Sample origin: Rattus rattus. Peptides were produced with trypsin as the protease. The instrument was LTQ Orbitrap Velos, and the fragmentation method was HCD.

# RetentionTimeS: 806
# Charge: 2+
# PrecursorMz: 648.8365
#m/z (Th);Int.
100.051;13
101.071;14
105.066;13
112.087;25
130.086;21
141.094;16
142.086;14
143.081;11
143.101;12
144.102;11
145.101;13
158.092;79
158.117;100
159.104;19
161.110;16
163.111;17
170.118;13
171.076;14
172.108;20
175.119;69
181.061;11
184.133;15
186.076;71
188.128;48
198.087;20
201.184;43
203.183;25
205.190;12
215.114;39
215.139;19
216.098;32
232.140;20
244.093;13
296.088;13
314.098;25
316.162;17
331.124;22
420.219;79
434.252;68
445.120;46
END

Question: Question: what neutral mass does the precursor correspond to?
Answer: 1295.658 Da, where the mass equals 2 times (m/z − 1.00728).

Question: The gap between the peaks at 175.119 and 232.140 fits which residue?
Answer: The distance between the peaks is 57.021, which fits the residue mass of glycine (G), 57.021.

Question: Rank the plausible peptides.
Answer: [iTRAQ8plex]-ELSQDSTGR
Estimated confidence: 0.99
Also possible: none found

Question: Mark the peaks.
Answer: {"y1 +R": 175.119, "y2 +G": 232.140, "y4 +ST": 420.219, "b1 +[iTRAQ8plex]-E": 434.252, "y1-NH3": 158.092, "y2-NH3": 215.114, "y3-NH3": 316.162, "internal SQD": 331.124, "Imm-Q": 101.071, "Imm-R-NH3": 112.087}

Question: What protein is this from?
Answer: Spermine synthase (Sms, Q3MIE9, Rattus norvegicus), residues 99 to 107 (shared; other genes: 2).

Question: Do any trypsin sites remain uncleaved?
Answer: None.

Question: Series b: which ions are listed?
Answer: b1.

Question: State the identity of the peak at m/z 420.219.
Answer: The peak at m/z 420.219 is assigned to y4, which represents the last 4 residues (STGR), charge 1+.